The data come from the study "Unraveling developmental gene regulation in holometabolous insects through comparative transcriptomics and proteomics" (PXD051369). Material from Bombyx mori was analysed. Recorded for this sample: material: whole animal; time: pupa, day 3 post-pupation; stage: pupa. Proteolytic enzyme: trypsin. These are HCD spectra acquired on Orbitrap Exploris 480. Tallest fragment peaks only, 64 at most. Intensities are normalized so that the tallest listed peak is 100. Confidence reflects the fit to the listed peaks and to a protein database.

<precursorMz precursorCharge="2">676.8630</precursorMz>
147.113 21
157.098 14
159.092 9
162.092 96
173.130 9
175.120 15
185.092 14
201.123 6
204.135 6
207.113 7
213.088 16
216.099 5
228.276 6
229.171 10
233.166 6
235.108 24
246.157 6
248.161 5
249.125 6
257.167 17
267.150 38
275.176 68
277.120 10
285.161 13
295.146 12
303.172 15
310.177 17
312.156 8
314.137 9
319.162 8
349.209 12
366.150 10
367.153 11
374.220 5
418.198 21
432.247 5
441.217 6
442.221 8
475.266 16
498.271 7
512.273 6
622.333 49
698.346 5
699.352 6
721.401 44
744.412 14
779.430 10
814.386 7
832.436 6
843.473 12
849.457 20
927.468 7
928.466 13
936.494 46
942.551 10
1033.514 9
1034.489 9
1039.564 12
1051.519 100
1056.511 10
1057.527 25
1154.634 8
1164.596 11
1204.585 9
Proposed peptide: SPEFLSLFIDGK
Chance of being right: 0.90
PTMs: none | Formula: C64H97N13O19 | Calculated mass: 1351.7024 Da | Precursor error: +6.7 ppm | Explained intensity: 9% | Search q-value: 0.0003 | Residues whose order the peaks leave open: S1-P2, F4-L5, S6-F8
Ions assigned:
147.113 21 = y(1)
157.098 14 = a(2)
159.092 9 = unassigned
162.092 96 = unassigned
173.130 9 = unassigned
175.120 15 = unassigned
185.092 14 = b(2)
201.123 6 = unassigned
204.135 6 = y(2)
207.113 7 = unassigned
213.088 16 = unassigned
216.099 5 = unassigned
228.276 6 = unassigned
229.171 10 = unassigned
233.166 6 = unassigned
235.108 24 = unassigned
246.157 6 = unassigned
248.161 5 = unassigned
249.125 6 = unassigned
257.167 17 = unassigned
267.150 38 = unassigned
275.176 68 = unassigned
277.120 10 = unassigned
285.161 13 = unassigned
295.146 12 = unassigned
303.172 15 = unassigned
310.177 17 = unassigned
312.156 8 = unassigned
314.137 9 = b(3)
319.162 8 = y(3)
349.209 12 = unassigned
366.150 10 = unassigned
367.153 11 = unassigned
374.220 5 = unassigned
418.198 21 = unassigned
432.247 5 = y(4)
441.217 6 = unassigned
442.221 8 = unassigned
475.266 16 = unassigned
498.271 7 = unassigned
512.273 6 = unassigned
622.333 49 = unassigned
698.346 5 = unassigned
699.352 6 = unassigned
721.401 44 = unassigned
744.412 14 = unassigned
779.430 10 = y(7)
814.386 7 = unassigned
832.436 6 = unassigned
843.473 12 = unassigned
849.457 20 = unassigned
927.468 7 = unassigned
928.466 13 = unassigned
936.494 46 = unassigned
942.551 10 = unassigned
1033.514 9 = unassigned
1034.489 9 = unassigned
1039.564 12 = unassigned
1051.519 100 = unassigned
1056.511 10 = unassigned
1057.527 25 = unassigned
1154.634 8 = unassigned
1164.596 11 = unassigned
1204.585 9 = unassigned